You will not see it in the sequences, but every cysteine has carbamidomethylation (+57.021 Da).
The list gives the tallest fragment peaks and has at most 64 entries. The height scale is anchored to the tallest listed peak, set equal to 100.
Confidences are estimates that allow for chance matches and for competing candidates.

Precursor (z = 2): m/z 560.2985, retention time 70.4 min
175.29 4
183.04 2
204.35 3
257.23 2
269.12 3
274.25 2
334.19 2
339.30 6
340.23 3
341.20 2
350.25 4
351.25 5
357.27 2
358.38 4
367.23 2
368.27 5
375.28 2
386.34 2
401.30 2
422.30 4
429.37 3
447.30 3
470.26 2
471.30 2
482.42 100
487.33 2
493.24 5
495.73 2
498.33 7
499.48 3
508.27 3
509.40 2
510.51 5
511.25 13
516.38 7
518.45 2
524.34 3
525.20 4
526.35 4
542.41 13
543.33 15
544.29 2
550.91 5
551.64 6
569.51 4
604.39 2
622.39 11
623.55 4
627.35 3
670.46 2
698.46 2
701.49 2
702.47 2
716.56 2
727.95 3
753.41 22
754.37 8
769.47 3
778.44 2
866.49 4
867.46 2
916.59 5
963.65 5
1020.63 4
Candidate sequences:
* VGPIMEAAFGK (toss-up, 50%)
* VGPLMEAAFGK (toss-up, 50%)
The I/L forms fit the peaks equally well.
Measured neutral mass: 1118.582 Da
Peaks accounted for for the leading candidate:
334.19 y3-17
339.30 a4
351.25 y3
367.23 b4
422.30 y4
482.42 y9^2
493.24 y5
498.33 b5
499.48 b5 iso1
511.25 y10^2
604.39 y6-18
622.39 y6
623.55 y6 iso1
627.35 b6
670.46 a7
698.46 b7
753.41 y7
754.37 y7 iso1
769.47 b8
866.49 y8
867.46 y8 iso1
916.59 b9
1020.63 y10

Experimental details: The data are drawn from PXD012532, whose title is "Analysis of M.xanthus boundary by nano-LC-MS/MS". The specimen is from Myxococcus xanthus DK 1622. Conditions of this sample: strain: DK1622; material: colony cells from interaction zone; medium: CTT agar (1.5%); pairing: wild type with wild type (non-boundary); genotype: wild type. Digestion protease: trypsin. Measured on LTQ Orbitrap Velos (CID). Fragment tolerance: 0.5 m/z.